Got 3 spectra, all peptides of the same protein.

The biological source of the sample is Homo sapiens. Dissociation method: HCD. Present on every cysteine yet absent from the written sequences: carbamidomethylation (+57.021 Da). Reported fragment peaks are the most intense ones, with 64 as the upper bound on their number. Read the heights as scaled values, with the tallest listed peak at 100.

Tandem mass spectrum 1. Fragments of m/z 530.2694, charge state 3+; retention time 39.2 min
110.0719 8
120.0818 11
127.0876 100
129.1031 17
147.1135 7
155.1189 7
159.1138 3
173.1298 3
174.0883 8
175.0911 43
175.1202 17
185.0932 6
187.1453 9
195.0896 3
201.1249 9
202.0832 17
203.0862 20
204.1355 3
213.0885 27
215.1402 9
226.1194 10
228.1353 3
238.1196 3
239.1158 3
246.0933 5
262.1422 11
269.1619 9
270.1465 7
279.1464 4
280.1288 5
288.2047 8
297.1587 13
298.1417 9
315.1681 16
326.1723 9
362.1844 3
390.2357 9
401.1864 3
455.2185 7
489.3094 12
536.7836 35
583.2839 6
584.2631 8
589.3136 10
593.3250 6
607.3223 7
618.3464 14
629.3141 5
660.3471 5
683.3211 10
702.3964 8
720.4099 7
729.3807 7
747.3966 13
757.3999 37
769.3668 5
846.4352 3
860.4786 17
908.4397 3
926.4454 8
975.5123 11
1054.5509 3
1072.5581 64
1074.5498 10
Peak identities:
129.1031 → y1-H2O
147.1135 → y1
175.0911 → a2
203.0862 → b2
262.1422 → y2
297.1587 → int(NSL-H2O)
315.1681 → int(NSL)
326.1723 → int(LPD)
390.2357 → y3
455.2185 → int(PDIE)
489.3094 → y4
536.7836 → y9^2+
584.2631 → int(PDIEE)
593.3250 → y10^2+
618.3464 → y5
729.3807 → y6-H2O
747.3966 → y6
860.4786 → y7
975.5123 → y8
1054.5509 → y9-H2O
1072.5581 → y9
Leading candidate: AMNSLPDIEEVKDK (confidence 99%)

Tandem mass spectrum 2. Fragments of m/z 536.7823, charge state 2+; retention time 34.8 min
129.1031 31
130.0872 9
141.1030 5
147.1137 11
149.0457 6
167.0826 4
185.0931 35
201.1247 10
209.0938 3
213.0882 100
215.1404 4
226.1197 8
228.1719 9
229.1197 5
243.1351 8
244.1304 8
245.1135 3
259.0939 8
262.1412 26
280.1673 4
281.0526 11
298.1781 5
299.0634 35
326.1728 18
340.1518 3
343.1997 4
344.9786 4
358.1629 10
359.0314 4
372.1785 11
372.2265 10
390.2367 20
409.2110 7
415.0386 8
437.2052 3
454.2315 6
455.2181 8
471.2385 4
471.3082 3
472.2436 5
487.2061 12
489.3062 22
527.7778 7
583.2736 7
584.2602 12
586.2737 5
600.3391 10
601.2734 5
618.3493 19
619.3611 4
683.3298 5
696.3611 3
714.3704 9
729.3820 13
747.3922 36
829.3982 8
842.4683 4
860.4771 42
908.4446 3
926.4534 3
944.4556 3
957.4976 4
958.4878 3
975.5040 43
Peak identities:
129.1031 → y1-H2O
130.0872 → y1-NH3
147.1137 → y1
185.0931 → a2
201.1247 → int(DI-CO)
213.0882 → b2
215.1404 → int(IE-CO)
228.1719 → int(VK)
229.1197 → int(DI)
243.1351 → int(IE)
244.1304 → y2-H2O
245.1135 → y2-NH3
259.0939 → int(EE)
262.1412 → y2
298.1781 → a3
326.1728 → b3
340.1518 → int(DIE-H2O)
343.1997 → int(VKD)
358.1629 → int(DIE)
372.1785 → int(IEE)
372.2265 → y3-H2O
390.2367 → y3
437.2052 → b4-H2O
455.2181 → b4
472.2436 → int(EVKD)
487.2061 → int(DIEE)
489.3062 → y4
527.7778 → precursor-H2O^2+
584.2602 → b5
600.3391 → y5-H2O
618.3493 → y5
683.3298 → b6
729.3820 → y6-H2O
747.3922 → y6
842.4683 → y7-H2O
860.4771 → y7
908.4446 → b8-H2O
926.4534 → b8
957.4976 → y8-H2O
975.5040 → y8
Leading candidate: PDIEEVKDK (confidence 99%)

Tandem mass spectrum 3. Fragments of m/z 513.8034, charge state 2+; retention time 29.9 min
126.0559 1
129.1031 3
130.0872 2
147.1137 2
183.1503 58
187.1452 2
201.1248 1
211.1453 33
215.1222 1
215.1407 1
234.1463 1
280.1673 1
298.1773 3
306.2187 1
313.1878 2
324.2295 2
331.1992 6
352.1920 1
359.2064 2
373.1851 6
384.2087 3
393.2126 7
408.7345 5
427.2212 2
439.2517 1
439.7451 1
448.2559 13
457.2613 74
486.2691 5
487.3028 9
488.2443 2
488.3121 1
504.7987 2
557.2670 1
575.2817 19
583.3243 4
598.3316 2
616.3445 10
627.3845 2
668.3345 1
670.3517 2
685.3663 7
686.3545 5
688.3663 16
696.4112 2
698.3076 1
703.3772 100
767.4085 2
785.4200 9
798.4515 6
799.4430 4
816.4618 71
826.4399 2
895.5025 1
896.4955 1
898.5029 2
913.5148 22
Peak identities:
129.1031 → y1-H2O
130.0872 → y1-NH3
147.1137 → y1
183.1503 → a2
201.1248 → int(LS)
211.1453 → b2
234.1463 → y2
280.1673 → int(PLS-H2O)
298.1773 → int(PLS)
306.2187 → b3-H2O
313.1878 → y3-H2O
324.2295 → b3
331.1992 → y3
352.1920 → y6^2+
373.1851 → int(SER)
408.7345 → y7^2+
427.2212 → int(PLSE)
448.2559 → y8-H2O^2+
457.2613 → y8^2+
486.2691 → int(LSER)
487.3028 → y4
504.7987 → precursor-H2O^2+
583.3243 → int(PLSER)
598.3316 → y5-H2O
616.3445 → y5
685.3663 → y6-H2O
686.3545 → y6-NH3
696.4112 → b6
703.3772 → y6
798.4515 → y7-H2O
799.4430 → y7-NH3
816.4618 → y7
895.5025 → y8-H2O
896.4955 → y8-NH3
913.5148 → y8
Leading candidate: LPLSERPSK (confidence 99%)

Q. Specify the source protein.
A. Interferon regulatory factor 2 (IRF2, P14316).

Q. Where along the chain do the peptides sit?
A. AMNSLPDIEEVKDK (84-97), PDIEEVKDK (89-97), LPLSERPSK (112-120).

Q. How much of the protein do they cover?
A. Coverage: 23 of 349 residues, 7%.